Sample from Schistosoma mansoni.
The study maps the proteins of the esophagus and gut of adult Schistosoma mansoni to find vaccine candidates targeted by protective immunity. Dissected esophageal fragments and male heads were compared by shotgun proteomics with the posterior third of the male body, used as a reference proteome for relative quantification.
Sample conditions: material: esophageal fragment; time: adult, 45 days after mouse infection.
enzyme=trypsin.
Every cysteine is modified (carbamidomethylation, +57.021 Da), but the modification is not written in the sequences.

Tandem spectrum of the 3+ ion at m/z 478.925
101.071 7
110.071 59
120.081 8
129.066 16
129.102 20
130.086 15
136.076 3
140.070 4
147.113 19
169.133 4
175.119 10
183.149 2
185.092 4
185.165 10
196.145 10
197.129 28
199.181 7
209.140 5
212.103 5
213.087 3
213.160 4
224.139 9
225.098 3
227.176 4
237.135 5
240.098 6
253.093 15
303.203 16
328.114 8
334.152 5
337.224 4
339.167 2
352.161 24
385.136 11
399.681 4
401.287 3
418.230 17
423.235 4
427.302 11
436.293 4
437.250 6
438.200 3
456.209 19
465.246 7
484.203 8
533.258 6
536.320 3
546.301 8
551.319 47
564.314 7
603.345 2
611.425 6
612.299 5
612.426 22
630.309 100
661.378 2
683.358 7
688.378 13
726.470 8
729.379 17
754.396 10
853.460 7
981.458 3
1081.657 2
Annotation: y1 at 147.113, y3 at 303.203, y4 at 418.230, y5 at 533.258, y6 at 630.309, y7 at 729.379, y9 at 981.458, y1-H2O at 129.102, y1-NH3 at 130.086, y6-H2O at 612.299, b2-H2O at 224.139, b3-H2O at 337.224, b4-H2O at 436.293, b5-H2O at 551.319, b6-H2O at 688.378, a1 at 101.071, int VP-CO at 169.133, int PD-CO at 185.092, int IV-CO at 185.165, int VP at 197.129, int II-CO at 199.181, int HV-CO at 209.140, int PD at 213.087, int IV at 213.160, int DH-CO at 225.098, int II at 227.176, int HV at 237.135, int DH at 253.093, int PDD at 328.114, int VDH at 352.161, int PDDG at 385.136, int IVDH at 465.246, int PDDGV at 484.203, imm H at 110.071
Shortlist:
1. QIIVDHVPDDGVK, confident
Modified residues: none | Monoisotopic mass: 1433.7514 Da | Backbone bonds with an ion: 7 of 12 | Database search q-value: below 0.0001
Apparently also in the isolation window: EQVLIVAHGNSLR/3 at m/z 479.27, with y1 at 175.119, y5 at 546.301, y6 at 683.358, y7 at 754.396, y8 at 853.460